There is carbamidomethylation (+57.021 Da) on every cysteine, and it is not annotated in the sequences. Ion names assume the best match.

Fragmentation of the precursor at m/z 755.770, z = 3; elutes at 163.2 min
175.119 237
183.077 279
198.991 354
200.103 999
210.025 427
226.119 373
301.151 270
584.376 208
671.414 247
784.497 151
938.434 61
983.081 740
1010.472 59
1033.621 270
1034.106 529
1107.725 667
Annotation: 584.376 [y(5)] | 671.414 [y(6) +S] | 784.497 [y(7) +L] | 1107.725 [y(10) +PLL] | 983.081 [y(17)²⁺] | 1033.621 [y(18)²⁺ +T] | 200.103 [b(2) +AQ] | 301.151 [b(3) +T] | 183.077 [b(2)-NH3] | 226.119 [internal PQ]
ID: AQTPYQLNNKPLLLSPQLVK [0.90]
Calculated monoisotopic mass: 2264.2893 Da; Backbone bonds with an ion: 6 of 19; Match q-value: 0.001; Species: Pseudomonas putida; Observed mass: 2264.288 Da

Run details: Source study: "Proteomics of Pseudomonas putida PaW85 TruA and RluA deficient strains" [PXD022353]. Biological source: Pseudomonas putida KT2440. Conditions of this sample: strain: PaW85 (KT2440 isogenic); material: whole cells; genotype: truA deletion; medium: M9 glucose + casamino acids; time: mid-log phase. Digestion of the proteins employed trypsin. What were the spectra measured on? LTQ Orbitrap XL.